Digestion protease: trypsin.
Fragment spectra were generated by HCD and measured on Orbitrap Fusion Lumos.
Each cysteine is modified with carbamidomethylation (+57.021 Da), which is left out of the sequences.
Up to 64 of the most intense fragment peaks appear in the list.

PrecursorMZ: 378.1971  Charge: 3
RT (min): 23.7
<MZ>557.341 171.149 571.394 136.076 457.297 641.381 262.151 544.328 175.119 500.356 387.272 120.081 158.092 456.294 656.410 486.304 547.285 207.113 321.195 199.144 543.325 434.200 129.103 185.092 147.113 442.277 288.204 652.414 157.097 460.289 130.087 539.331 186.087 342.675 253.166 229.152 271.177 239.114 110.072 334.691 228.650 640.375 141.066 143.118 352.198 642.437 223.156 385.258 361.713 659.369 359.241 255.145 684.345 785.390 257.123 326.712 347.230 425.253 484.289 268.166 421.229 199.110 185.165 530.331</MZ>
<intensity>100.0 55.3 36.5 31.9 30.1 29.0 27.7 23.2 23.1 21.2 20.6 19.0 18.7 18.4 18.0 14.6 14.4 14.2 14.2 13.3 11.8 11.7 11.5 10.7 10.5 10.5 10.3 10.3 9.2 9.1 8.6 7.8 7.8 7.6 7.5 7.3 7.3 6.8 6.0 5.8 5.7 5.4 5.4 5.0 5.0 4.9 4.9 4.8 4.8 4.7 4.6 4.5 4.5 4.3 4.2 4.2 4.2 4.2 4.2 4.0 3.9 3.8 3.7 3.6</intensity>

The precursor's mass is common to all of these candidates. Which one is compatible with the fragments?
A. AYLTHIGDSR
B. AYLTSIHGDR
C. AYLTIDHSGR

A, that is, AYLTHIGDSR.

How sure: high
Peak assignments:
136.076,Y immonium
262.151,y2
175.119,y1
158.092,y1-NH3
547.285,y5
207.113,a2
434.200,y4
342.675,y6 2+
110.072,H immonium
684.345,y6
785.390,y7
Likely also present: IPSPAIR [z=2] - y2 288.204, y3 359.241, y4 456.294, y5 543.325, y6 640.375